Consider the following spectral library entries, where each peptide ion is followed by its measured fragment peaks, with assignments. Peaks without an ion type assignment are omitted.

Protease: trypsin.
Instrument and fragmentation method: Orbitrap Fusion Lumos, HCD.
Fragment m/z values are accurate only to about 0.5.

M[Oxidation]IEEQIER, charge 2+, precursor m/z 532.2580
175.1	13	y1
233.2	49	a2
261.2	11	b2
304.2	8	y2
390.2	10	b3
391.1	3	b3+i
417.2	10	y3
418.3	4	y3+i
545.3	15	y4
546.3	4	y4+i
656.4	7	y5-H2O
674.4	34	y5
675.4	11	y5+i
803.4	100	y6
804.5	39	y6+i
916.6	18	y7
917.6	7	y7+i
Probability: 99%

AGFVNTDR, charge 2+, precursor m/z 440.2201
175.1	16	y1
276.1	24	b3
290.2	4	y2
347.3	7	a4
374.2	6	y3-NH3
391.2	16	y3
431.4	10	precursor-H2O(2+)
487.3	8	y4-H2O
488.3	15	y4-NH3
489.3	6	b5
505.3	100	y4
506.2	30	y4+i
586.4	4	y5-H2O
587.3	8	y5-NH3
604.3	85	y5
605.3	28	y5+i
751.4	18	y6
752.4	8	y6+i
808.4	26	y7
809.4	13	y7+i
Probability: 99%

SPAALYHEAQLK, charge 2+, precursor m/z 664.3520
157.1	49	a2
185.1	80	b2
256.2	45	b3
260.2	56	y2
327.2	77	b4
459.3	38	y4
572.6	67	y10(2+)
585.4	56	b6-H2O
588.4	66	y5
712.5	42	a7
725.5	100	y6
888.5	78	y7
940.5	44	b9
1001.7	58	y8
1072.6	40	y9
1143.6	41	y10
1181.7	51	b11
Probability: 99%